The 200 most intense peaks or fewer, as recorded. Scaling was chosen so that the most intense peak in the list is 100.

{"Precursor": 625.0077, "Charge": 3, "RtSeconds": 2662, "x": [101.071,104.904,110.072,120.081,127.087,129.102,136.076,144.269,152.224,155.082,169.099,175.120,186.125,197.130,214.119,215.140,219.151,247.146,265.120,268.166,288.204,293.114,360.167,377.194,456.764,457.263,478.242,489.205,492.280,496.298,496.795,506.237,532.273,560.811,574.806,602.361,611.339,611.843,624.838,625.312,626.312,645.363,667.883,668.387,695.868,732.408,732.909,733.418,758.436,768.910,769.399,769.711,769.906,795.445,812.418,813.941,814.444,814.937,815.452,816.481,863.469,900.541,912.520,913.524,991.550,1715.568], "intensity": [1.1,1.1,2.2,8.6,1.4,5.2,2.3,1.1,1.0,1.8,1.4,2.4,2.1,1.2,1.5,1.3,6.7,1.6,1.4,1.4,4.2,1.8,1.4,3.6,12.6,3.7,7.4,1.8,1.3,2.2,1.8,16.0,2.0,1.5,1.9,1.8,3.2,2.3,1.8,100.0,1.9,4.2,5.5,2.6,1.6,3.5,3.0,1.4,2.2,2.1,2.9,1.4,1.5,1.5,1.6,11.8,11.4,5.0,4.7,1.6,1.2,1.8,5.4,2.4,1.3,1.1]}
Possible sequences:
1. FVYEITEPVLGFFRR (99%)
Modified residues: none; Elemental formula: C91H133N21O22; Precursor error: +4.2 ppm; Intensity explained: 23%; Protein: YggT family protein (SAMN02745219_00668, A0A1M6CGS3); Position in protein: 38-52; Order not fixed by the main ion series: P8-R14
Ions assigned: imm F (120.08) | imm Y (136.08) | y1 (175.12) | a2 (219.15) | b2 (247.15) | y8++ (496.30) | y9++ (560.81) | y10++ (611.34) | y10++ isotope (611.84) | y11++ (667.88) | y11++ isotope (668.39) | y12++ (732.41) | y12++ isotope (732.91) | y13++ (813.94) | y13++ isotope (814.44) | y14++ (863.47)

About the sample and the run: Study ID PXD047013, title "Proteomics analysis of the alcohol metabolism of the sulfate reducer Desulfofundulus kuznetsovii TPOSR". The sample originates from Desulfofundulus sp. TPOSR. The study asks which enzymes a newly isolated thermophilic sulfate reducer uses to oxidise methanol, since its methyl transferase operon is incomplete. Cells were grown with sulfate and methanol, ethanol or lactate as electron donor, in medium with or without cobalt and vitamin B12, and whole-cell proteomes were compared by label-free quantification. Conditions of this sample: strain: TPOSR (DSM 110707); genome: GCF_011393055.1; material: cells; treatment: lactate (20 mM) as electron donor; time: mid-exponential phase. Peptides were generated by digestion with trypsin. Recorded with HCD fragmentation (instrument: Orbitrap Exploris 480).